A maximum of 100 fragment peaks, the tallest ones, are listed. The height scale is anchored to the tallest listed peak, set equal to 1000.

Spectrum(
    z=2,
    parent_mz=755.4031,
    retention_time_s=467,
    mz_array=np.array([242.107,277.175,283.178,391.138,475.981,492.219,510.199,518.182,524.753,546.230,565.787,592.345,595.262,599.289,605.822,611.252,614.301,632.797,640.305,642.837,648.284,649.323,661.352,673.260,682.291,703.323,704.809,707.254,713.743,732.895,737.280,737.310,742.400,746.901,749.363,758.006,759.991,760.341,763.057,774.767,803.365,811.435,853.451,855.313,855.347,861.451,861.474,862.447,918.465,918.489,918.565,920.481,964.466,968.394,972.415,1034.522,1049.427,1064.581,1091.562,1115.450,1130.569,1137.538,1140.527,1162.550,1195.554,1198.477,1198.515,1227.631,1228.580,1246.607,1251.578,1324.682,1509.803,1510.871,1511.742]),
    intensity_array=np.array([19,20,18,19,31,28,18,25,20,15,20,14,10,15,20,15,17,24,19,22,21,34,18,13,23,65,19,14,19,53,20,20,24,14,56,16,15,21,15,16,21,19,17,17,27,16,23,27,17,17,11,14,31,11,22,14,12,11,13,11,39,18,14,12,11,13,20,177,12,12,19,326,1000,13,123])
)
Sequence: [Carbamidomethyl]-KPPPDGPYVEVVR, toss-up; or K[Carbamidomethyl]PPPDGPYVEVVR, long shot
The peaks do not settle the modification site.
Species: Mus musculus
Assignments (first sequence):
  283.178 b(2)
  565.787 y(10)^2+
  649.323 b(6)
  746.901 precursor-17^2+
  861.474 y(7)
  918.489 y(8)
  1130.569 y(10)
  1137.538 b(10)
  1227.631 y(11)
  1324.682 y(12)

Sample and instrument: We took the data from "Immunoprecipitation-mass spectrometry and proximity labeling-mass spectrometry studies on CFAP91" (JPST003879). The sample derives from Mus musculus. Sample details: method: nanoLC-MS/MS, timsTOF Pro. Protease for the digest: trypsin.